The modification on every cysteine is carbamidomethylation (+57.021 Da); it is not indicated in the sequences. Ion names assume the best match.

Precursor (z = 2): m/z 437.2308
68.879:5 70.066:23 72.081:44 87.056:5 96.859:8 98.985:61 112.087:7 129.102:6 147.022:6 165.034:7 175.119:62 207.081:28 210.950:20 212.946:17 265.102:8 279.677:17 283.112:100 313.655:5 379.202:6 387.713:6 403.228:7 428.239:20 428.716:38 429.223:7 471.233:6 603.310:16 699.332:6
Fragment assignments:
175.119	y1
72.081	immonium V
428.716	prec-17^2
603.310	y5
112.087	immonium R-17
403.228	y3
471.233	b4
699.332	b6
87.056	a1
Proposed peptide: NRAEVER
Match confidence: 0.70
Measured neutral mass: 872.447 Da

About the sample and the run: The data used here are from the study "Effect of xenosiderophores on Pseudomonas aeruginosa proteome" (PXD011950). Biological source: Pseudomonas aeruginosa PAO1. The sample: strain: PAO1; material: cell lysate; medium: iron-starvation medium. The protease here was trypsin. Measured on Q Exactive.